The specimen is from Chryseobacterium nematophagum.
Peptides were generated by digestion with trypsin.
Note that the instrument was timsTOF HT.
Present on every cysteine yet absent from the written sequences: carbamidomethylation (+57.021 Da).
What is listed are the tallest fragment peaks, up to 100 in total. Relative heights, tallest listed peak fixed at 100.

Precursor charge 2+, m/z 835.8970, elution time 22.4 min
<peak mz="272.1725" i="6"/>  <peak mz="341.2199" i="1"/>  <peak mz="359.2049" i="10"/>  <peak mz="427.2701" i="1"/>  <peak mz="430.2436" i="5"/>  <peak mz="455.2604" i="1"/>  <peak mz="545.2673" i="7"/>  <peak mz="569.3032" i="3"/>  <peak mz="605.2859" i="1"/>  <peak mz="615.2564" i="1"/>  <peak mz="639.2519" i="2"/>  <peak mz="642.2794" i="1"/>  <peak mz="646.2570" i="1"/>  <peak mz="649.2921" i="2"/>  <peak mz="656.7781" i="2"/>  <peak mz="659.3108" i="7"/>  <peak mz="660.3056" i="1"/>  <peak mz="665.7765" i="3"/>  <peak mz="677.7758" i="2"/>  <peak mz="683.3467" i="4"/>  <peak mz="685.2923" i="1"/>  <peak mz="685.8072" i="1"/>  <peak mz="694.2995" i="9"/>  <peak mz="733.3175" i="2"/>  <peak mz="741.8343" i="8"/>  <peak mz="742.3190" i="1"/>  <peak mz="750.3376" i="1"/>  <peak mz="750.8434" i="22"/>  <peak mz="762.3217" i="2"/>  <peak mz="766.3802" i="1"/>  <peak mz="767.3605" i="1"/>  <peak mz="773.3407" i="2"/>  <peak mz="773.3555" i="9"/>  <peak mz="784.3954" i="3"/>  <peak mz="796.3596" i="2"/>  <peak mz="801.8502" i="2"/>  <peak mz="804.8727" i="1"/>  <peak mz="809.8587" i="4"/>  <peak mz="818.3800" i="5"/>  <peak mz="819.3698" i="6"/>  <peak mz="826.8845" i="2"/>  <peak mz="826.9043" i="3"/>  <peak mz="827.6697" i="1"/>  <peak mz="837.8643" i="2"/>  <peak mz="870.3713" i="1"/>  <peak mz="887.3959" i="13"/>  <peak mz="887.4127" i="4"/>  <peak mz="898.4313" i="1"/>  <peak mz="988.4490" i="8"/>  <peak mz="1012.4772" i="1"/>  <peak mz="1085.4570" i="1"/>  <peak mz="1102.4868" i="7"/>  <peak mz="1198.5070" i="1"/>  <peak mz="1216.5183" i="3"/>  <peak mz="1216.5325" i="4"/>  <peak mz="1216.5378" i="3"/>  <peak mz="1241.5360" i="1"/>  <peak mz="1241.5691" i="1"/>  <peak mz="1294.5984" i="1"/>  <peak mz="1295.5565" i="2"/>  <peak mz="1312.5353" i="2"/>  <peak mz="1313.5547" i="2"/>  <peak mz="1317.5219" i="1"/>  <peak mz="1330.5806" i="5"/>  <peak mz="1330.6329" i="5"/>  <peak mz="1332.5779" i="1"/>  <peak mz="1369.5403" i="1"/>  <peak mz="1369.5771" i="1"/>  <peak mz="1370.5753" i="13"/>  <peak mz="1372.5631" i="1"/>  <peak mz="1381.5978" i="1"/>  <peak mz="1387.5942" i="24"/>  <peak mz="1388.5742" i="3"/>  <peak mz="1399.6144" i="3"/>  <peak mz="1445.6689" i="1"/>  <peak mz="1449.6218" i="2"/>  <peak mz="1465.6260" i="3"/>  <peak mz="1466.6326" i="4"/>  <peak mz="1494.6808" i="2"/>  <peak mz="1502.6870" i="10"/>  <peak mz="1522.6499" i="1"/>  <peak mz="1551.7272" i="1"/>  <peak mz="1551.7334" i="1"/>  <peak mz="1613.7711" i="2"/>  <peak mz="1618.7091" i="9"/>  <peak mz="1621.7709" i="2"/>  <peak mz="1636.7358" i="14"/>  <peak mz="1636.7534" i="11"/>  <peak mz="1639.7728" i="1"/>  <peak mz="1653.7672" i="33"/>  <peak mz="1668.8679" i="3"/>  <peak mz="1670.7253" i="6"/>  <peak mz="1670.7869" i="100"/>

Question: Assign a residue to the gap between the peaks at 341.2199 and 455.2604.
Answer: The peaks are 114.0405 apart, matching asparagine (N) with residue mass 114.0429.

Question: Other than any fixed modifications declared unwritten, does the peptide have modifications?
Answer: Modifications to report: none.

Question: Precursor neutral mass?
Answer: 1669.779 Da. Working: subtract the proton mass 1.00728 from the m/z, then multiply by 2.

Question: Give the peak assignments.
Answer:
272.1725: y2
359.2049: y3
430.2436: y4
545.2673: y5
659.3108: y6
773.3555: y7
887.3959: y8
988.4490: y9
1102.4868: y10
1216.5325: y11
1330.5806: y12
1387.5942: y13
694.2995: y13²⁺
750.8434: y14²⁺
1613.7711: y15
341.2199: b4
455.2604: b5
569.3032: b6
683.3467: b7
784.3954: b8
898.4313: b9
1012.4772: b10
1241.5360: b12
1399.6144: b14
642.2794: y6-NH3
870.3713: y8-NH3
1085.4570: y10-NH3
1198.5070: y11-H2O
1313.5547: y12-NH3
656.7781: y12-H2O²⁺
1369.5771: y13-H2O
1370.5753: y13-NH3
685.2923: y13-H2O²⁺
741.8343: y14-H2O²⁺
742.3190: y14-NH3²⁺
766.3802: b8-H2O
767.3605: b8-NH3
1295.5565: b13-NH3
1381.5978: b14-H2O
826.8845: p-H2O²⁺
1670.7869: p

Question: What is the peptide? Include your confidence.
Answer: GIIGNNNTNNNDASPR
Match probability: 99%
Alternative assignments: none in contention

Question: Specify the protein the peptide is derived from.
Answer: Multidrug transporter (D1632_07335, A0A3M7LD96), residues 257 to 272.

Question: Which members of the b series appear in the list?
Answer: b4, b5, b6, b7, b8, b9, b10, b12 and b14.

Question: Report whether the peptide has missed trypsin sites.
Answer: None present.